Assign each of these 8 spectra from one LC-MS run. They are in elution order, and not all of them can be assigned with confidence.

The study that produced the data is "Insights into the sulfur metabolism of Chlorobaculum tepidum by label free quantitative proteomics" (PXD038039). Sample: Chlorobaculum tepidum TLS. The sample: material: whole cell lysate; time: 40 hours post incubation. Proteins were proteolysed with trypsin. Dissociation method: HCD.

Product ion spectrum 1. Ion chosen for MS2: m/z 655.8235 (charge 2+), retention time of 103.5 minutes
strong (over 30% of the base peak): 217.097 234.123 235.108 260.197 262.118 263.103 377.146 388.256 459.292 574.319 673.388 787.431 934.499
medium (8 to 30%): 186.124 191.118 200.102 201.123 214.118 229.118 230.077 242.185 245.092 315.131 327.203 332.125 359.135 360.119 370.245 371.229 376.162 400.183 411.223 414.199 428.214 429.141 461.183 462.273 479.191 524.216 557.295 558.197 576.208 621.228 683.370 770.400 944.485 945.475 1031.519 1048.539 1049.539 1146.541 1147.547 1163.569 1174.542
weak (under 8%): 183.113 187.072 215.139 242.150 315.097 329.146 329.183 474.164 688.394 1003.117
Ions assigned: y2 = 260.197; y3 = 388.256; y4 = 459.292; y5 = 574.319; y6 = 673.388; y7 = 787.431; y8 = 934.499; y10 = 1163.569; b2 = 262.118; b3 = 377.146; b4 = 524.216; y2-H2O = 242.185; y3-H2O = 370.245; y3-NH3 = 371.229; y5-NH3 = 557.295; y7-NH3 = 770.400; y9-H2O = 1031.519; b2-NH3 = 245.092; b3-H2O = 359.135; b3-NH3 = 360.119; b5-NH3 = 621.228; a2 = 234.123; int NV-CO = 186.124; int DA = 187.072; int AQ = 200.102; int NV = 214.118; int NN(deam) = 230.077; int N(deam)F-CO = 235.108; int QL = 242.150; int N(deam)F = 263.103; int DAQ = 315.131; int NVD = 329.146; int NVDA = 400.183; int VDAQ = 414.199; int DAQL = 428.214
Interpretation: FNN(deam)FNVDAQLK
How sure: 0.80
Close rivals: FN(deam)NFNVDAQLK - 0.20
Positional isomers that this scan does not fully resolve.
Protein: Bacteriochlorophyll a protein (fmoA, Q46393) | Taxon: Chlorobaculum tepidum

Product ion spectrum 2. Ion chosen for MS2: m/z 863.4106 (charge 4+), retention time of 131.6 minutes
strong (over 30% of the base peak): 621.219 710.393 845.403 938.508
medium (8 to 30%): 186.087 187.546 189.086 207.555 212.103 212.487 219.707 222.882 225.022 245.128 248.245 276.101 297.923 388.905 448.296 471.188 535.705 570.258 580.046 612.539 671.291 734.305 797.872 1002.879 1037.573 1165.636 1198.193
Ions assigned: y6 = 710.393; y8 = 938.508; y9 = 1037.573; y10 = 1165.636; b2 = 276.101; b5 = 621.219; b6 = 734.305; b2-CH4SO = 212.103
Interpretation: M(ox)QETDIQTAQN(deam)ASTEYGATNIQVLDGIEHVR with an M+1 precursor
How sure: 0.25
Close rivals: M(ox)QETDIQTAQNASTEYGATN(deam)IQVLDGIEHVR with an M+1 precursor - 0.15; M(ox)QETDIQTAQNASTEYGATNIQVLDGIEHVR with an M+2 precursor - 0.10; M(ox)QETDIQTAQ(deam)NASTEYGATNIQVLDGIEHVR with an M+1 precursor - 0.05
The 1 Da shift has two readings: isotope or deamidation.

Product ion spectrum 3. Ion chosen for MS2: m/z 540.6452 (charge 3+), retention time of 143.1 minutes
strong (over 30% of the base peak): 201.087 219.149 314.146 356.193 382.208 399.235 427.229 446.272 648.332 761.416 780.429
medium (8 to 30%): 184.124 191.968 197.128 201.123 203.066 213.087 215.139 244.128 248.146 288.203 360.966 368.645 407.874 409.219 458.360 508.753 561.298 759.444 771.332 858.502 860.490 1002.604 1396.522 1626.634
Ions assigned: y2 = 288.203; y4 = 446.272; y5 = 561.298; y6 = 648.332; y7 = 761.416; y8 = 860.490; b7 = 759.444; b8 = 858.502; b4-H2O = 399.235; a2 = 219.149
Interpretation: VFGIKDVVISDSALR with an M+1 precursor
How sure: 0.90
Bond coverage: 6 of 14 | Protein: Exopolyphosphatase, putative (CT1713, Q8KBS0) | Taxon: Chlorobaculum tepidum

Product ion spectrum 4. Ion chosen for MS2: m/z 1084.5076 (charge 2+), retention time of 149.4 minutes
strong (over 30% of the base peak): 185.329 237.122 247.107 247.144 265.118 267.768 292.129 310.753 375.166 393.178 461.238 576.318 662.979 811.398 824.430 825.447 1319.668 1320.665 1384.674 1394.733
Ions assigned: y6 = 576.318; y8 = 824.430; b3 = 292.129; b4 = 393.178; y13-CH4SO = 1319.668; b4-H2O = 375.166; y13-CH4SO+i = 1320.665
Interpretation: AGYTYLDPVSEM(ox)TFGGLAMK with an M+1 precursor
How sure: 0.60

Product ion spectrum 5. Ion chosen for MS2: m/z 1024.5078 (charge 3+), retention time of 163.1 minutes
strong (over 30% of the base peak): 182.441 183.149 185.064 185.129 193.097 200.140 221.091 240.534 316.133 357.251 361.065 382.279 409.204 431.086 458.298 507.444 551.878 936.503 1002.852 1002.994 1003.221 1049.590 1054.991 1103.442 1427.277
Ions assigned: y3 = 357.251; y4 = 458.298; y8 = 936.503; y9 = 1049.590; b2 = 221.091; a2 = 193.097
Interpretation: GYVPAEEN(deam)RSDGM(ox)PIGFIAIDSIYTPIK with an M+1 precursor
How sure: 0.55

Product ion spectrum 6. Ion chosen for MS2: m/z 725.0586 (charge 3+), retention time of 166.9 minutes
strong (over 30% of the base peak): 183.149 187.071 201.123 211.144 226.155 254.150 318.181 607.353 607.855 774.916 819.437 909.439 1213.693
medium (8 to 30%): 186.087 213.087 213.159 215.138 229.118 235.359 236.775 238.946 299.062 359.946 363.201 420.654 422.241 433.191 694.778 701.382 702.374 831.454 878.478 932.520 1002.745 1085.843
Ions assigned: y7 = 819.437; y8 = 932.520; y11 = 1213.693; y11^2 = 607.353; y13^2 = 701.382; y14^2 = 774.916; y15^2 = 831.454; b2 = 187.071; int PGV = 254.150; int LFG = 318.181; int FGMP = 433.191; y11^2+i = 607.855
Interpretation: GEAPGVLFGMPIAIKDNIAMK with an M+1 precursor
How sure: 0.90
Bond coverage: 7 of 20 | Protein: Glutamyl-tRNA(Gln) amidotransferase subunit A (gatA, Q8KFQ4) | Taxon: Chlorobaculum tepidum

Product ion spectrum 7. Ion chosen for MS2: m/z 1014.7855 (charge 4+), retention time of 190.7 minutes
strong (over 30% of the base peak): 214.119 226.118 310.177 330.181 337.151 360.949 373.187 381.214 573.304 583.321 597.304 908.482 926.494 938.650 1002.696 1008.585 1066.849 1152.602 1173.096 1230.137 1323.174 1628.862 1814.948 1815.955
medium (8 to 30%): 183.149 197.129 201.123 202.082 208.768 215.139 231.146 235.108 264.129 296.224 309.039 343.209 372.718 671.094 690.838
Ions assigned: y2 = 310.177; y3 = 381.214; y9 = 1008.585; y14 = 1628.862; y15 = 1814.948; y20^2 = 1173.096; b2 = 214.119; b6 = 583.321; b9 = 926.494; b9-H2O = 908.482; int PQF = 373.187; int PQFLS = 573.304; y15+i = 1815.955
Interpretation: VNVGNVTLEPQFLSVLTNSDIWYQDITGRVTTLAYK with an M+1 precursor
How sure: 0.80
Close rivals: VNVGNVTLEPQFLSVLTN(deam)SDIWYQDITGRVTTLAYK - 0.05
The 1 Da shift has two readings: isotope or deamidation.
Protein: Uncharacterized protein (CT1804, Q8KBI3) | Taxon: Chlorobaculum tepidum

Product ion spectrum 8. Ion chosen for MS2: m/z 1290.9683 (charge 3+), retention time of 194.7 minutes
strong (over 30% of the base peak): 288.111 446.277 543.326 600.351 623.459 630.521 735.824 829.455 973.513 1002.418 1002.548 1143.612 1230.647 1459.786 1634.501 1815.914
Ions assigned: y3 = 446.277; y4 = 543.326; y5 = 600.351; y8 = 829.455; y10 = 973.513; y12 = 1143.612; y13 = 1230.647; y19 = 1815.914; b13^2 = 735.824
Interpretation: YKSNGESFEIEADMVVAAIGQATDLSGLGSAASGPWLK with an M+1 precursor
How sure: 0.60